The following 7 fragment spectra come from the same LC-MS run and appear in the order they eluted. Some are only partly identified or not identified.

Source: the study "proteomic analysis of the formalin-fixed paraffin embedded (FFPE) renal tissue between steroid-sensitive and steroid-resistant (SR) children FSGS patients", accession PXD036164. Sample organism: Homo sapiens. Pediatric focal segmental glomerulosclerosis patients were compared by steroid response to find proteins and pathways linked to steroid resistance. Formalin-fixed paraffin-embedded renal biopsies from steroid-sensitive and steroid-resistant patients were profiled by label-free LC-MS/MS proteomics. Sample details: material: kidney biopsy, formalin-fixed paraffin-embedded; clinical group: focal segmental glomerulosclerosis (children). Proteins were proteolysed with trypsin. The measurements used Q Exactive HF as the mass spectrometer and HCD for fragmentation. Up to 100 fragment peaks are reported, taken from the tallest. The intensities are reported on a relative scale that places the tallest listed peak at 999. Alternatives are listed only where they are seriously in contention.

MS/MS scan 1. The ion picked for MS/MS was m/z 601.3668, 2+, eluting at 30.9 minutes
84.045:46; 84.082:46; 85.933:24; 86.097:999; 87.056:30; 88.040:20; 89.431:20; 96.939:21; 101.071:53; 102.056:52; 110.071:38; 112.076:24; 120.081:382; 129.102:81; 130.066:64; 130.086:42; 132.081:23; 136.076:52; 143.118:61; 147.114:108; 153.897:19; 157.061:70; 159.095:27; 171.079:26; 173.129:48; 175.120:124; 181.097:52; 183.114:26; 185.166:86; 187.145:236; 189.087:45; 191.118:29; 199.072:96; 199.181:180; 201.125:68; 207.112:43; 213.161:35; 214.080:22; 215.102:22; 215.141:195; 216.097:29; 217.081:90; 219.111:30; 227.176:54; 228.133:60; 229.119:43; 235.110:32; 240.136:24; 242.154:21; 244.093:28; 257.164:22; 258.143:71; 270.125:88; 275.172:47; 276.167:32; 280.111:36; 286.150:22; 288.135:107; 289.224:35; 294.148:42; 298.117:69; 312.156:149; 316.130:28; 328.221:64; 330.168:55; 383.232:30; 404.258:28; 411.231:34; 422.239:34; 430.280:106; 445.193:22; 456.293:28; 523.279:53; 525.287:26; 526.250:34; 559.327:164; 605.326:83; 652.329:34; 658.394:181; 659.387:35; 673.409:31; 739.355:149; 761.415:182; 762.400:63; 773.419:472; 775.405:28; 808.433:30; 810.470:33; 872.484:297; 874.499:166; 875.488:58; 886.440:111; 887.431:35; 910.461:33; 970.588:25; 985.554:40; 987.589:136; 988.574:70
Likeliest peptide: TLLIK[Formyl]TVETR
Confidence in the match: 90%
Elemental formula: C53H96N14O17; Calculated monoisotopic mass: 1200.7078 Da; Mass error: +9.4 ppm; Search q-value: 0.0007; Measured neutral mass: 1200.719 Da
Fragment annotation:
84.045 → immonium E-H2O
86.097 → immonium L/I
102.056 → immonium E
175.120 → y1
187.145 → a2
215.141 → b2
276.167 → y2
312.156 → internal TVE-H2O
328.221 → b3
330.168 → internal TVE
605.326 → y5
761.415 → y6
874.499 → y7
987.589 → y8

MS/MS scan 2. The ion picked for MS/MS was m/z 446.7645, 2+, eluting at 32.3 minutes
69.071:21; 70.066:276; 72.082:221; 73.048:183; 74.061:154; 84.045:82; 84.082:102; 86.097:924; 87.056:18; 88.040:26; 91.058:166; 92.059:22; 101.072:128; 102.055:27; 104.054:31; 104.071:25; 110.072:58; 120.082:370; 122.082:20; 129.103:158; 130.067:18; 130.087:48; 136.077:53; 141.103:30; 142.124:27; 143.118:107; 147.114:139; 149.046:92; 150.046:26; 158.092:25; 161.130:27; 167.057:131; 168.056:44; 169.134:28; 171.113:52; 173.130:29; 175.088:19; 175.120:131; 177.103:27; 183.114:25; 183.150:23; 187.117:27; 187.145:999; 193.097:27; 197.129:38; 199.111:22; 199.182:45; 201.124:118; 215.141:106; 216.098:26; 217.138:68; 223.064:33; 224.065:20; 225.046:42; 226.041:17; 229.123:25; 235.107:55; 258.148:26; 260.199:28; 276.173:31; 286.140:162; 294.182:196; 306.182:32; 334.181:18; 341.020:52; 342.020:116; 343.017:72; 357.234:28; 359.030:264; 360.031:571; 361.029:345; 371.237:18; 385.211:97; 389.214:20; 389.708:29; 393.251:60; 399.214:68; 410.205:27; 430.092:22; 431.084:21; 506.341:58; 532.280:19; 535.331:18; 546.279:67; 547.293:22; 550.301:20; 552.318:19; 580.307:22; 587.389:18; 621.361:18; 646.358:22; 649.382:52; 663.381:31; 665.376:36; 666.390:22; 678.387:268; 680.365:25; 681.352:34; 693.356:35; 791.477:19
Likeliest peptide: TLGDIVFK
Confidence in the match: 98%
Elemental formula: C42H69N9O12; Calculated monoisotopic mass: 891.5066 Da; Mass error: +8.8 ppm; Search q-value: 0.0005; Measured neutral mass: 891.514 Da
Fragment annotation:
72.082 → immonium V
74.061 → a1
84.082 → immonium K-NH3
86.097 → immonium L/I
88.040 → immonium D
120.082 → immonium F
129.103 → y1-H2O
130.087 → y1-NH3
143.118 → internal LG-CO
147.114 → y1
171.113 → internal LG
187.145 → a2
197.129 → b2-H2O
215.141 → b2
276.173 → y2-H2O
286.140 → internal LGD
294.182 → y2
385.211 → internal GDIV
393.251 → y3
506.341 → y4
621.361 → y5
678.387 → y6
791.477 → y7

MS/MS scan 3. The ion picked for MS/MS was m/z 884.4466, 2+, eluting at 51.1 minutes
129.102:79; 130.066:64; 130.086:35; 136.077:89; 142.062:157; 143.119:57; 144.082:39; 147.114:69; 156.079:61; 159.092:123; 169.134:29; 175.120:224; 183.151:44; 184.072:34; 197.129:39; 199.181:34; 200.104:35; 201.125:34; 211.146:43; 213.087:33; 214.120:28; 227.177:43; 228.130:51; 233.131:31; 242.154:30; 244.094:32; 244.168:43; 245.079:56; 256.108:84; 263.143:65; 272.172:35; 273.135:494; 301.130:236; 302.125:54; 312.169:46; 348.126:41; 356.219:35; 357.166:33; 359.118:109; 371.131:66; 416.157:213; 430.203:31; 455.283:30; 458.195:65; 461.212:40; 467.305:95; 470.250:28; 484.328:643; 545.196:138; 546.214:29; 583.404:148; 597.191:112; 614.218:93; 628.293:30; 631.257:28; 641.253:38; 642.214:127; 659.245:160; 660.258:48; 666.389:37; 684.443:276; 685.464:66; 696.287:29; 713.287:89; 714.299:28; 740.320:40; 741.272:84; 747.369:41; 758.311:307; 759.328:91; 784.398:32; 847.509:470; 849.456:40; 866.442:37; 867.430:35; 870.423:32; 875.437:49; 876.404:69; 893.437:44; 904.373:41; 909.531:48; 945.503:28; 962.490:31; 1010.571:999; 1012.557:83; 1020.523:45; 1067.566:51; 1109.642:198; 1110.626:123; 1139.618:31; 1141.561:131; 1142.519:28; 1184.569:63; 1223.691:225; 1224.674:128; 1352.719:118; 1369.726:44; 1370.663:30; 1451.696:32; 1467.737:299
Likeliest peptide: [Carbamidomethyl]-GWDENVYYTVPLVR
Confidence in the match: 75%
Runners-up: other (prob. 25%)
Measured neutral mass: 1766.879 Da
Fragment annotation:
136.077 → immonium Y
159.092 → immonium W
169.134 → internal VP-CO
175.120 → y1
183.151 → internal PL-CO
197.129 → internal VP
201.125 → internal TV
211.146 → internal PL
214.120 → internal NV
244.094 → internal EN
245.079 → internal DE
273.135 → a2
301.130 → b2
359.118 → internal DEN
416.157 → b3
467.305 → y4-NH3
484.328 → y4
545.196 → b4
583.404 → y5
642.214 → b5-NH3
659.245 → b5
684.443 → y6
758.311 → b6
847.509 → y7
875.437 → p-H2O 2+
1010.571 → y8
1109.642 → y9
1223.691 → y10
1352.719 → y11
1467.737 → y12

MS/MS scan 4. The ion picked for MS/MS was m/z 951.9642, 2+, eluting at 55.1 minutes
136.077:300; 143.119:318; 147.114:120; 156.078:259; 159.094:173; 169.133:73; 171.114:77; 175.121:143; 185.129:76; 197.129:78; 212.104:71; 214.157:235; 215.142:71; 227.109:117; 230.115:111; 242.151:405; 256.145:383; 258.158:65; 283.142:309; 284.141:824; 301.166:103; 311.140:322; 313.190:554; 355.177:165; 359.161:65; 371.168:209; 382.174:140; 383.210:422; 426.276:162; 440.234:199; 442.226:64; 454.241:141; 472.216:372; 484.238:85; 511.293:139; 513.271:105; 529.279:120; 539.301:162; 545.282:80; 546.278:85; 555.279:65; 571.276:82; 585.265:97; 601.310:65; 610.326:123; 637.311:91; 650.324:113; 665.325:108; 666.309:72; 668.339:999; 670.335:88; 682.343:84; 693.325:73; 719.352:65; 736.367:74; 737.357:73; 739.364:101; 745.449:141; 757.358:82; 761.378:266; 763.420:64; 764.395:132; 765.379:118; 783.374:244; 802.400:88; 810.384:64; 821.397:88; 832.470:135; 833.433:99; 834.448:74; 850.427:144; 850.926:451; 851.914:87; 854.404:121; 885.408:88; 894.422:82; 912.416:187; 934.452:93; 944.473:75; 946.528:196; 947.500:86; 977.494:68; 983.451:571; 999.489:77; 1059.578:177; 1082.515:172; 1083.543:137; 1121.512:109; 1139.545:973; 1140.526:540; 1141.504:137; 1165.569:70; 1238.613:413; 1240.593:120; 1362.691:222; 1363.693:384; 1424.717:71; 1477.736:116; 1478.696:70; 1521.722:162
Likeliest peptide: YFAPWVGVAEDPVTGSAH
Confidence in the match: 99%
Elemental formula: C89H123N21O26; Calculated monoisotopic mass: 1901.8948 Da; Mass error: +10.0 ppm; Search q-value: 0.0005; Measured neutral mass: 1901.914 Da
Fragment annotation:
136.077 → immonium Y
156.078 → y1
159.094 → immonium W
227.109 → y2
283.142 → a2
311.140 → b2
355.177 → internal APW
371.168 → y4
382.174 → b3
383.210 → internal PWV
440.234 → internal PWVG
472.216 → y5
513.271 → internal PVTGSA
539.301 → internal PWVGV
571.276 → y6
650.324 → y7-H2O
668.339 → y7
761.378 → y15 2+
783.374 → y8
821.397 → b7
912.416 → y9
983.451 → y10
1082.515 → y11
1121.512 → y12-H2O
1139.545 → y12
1238.613 → y13
1521.722 → y15

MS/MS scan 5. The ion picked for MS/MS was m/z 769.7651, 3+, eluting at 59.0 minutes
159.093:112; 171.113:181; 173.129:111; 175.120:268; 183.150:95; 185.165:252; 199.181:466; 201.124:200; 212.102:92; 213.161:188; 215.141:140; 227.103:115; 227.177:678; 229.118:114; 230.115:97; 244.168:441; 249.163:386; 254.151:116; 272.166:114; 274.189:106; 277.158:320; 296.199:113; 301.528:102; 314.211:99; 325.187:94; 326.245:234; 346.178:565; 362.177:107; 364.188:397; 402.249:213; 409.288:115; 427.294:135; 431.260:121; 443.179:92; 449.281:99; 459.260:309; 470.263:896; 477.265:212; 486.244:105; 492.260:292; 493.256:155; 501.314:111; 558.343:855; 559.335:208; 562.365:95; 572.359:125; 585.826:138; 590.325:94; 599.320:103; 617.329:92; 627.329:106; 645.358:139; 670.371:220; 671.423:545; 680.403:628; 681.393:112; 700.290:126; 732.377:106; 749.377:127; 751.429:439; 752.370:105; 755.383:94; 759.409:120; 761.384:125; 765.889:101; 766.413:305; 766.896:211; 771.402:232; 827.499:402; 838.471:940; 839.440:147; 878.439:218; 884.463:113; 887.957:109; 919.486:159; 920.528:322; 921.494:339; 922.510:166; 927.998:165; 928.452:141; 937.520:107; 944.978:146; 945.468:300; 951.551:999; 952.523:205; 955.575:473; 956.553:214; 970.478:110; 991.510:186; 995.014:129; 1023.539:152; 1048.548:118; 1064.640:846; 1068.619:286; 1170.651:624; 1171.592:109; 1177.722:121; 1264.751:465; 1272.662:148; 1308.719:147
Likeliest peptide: LLVVDPETDEQLQK[Formyl]LGVQVR
Confidence in the match: 85%
Runners-up: other (prob. 15%)
Elemental formula: C101H171N27O34; Calculated monoisotopic mass: 2306.2482 Da; Mass error: +11.0 ppm; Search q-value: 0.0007; Measured neutral mass: 2306.273 Da
Fragment annotation:
175.120 → y1
199.181 → a2
227.177 → b2
274.189 → y2
326.245 → b3
402.249 → y3
443.179 → internal DPET
501.314 → y4
558.343 → y5
671.423 → y6
827.499 → y7
884.463 → y15 2+
955.575 → y8
991.510 → y17 2+
1308.719 → y11-NH3

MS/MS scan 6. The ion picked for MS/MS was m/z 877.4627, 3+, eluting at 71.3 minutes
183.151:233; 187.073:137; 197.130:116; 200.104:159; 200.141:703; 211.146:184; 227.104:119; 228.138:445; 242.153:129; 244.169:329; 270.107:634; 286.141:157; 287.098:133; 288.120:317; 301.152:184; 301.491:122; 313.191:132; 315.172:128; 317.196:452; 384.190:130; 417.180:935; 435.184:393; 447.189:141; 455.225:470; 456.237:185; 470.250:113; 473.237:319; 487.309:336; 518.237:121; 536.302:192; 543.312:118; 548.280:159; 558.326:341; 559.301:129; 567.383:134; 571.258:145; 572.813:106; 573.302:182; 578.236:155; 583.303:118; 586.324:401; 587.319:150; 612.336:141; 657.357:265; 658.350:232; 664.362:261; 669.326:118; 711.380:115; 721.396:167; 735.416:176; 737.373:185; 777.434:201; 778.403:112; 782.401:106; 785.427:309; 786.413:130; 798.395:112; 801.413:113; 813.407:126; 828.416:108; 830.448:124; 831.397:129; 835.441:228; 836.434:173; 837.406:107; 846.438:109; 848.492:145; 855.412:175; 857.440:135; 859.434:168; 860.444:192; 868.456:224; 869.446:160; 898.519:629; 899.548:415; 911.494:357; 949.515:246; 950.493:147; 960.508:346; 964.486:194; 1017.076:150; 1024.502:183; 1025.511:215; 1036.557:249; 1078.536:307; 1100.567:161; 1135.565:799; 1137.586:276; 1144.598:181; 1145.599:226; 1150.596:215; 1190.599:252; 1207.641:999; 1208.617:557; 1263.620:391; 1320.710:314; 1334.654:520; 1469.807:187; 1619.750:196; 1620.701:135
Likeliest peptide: [Carbamidomethyl]-AVSSAIAQLLGEVAQGNENYAGIAAR
Confidence in the match: 75%
Runners-up: other (prob. 25%)
Measured neutral mass: 2629.366 Da
Fragment annotation:
200.141 → a2
228.138 → b2
242.153 → internal AGI
286.141 → internal GEV
313.191 → internal IAQ
315.172 → b3
317.196 → y3
384.190 → b4-H2O
455.225 → b5-H2O
473.237 → b5
487.309 → y5
558.326 → y6
586.324 → b6
657.357 → b7
721.396 → y7
785.427 → b8
835.441 → y8
898.519 → b9
964.486 → y9
1078.536 → y10
1135.565 → y11
1263.620 → y12
1334.654 → y13
1619.750 → y16

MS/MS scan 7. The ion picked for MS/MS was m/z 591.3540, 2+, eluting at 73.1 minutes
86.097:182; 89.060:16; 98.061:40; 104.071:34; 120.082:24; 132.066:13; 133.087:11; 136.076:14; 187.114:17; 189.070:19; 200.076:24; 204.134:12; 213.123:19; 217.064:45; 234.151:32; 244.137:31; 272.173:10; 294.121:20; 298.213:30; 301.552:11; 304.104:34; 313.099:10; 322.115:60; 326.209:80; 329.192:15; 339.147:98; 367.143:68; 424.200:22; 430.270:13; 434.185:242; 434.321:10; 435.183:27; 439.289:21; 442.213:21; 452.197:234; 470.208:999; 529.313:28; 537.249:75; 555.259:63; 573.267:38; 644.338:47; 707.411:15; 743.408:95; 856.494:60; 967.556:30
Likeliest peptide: [Formyl]-LALLVDTVGPR
Confidence in the match: 90%
Elemental formula: C53H92N14O16; Calculated monoisotopic mass: 1180.6816 Da; Mass error: +10.0 ppm; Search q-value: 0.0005; Measured neutral mass: 1180.693 Da
Fragment annotation:
86.097 → immonium L/I
213.123 → b2
272.173 → y2
298.213 → a3
326.209 → b3
329.192 → y3
439.289 → b4
529.313 → y5
644.338 → y6
743.408 → y7
856.494 → y8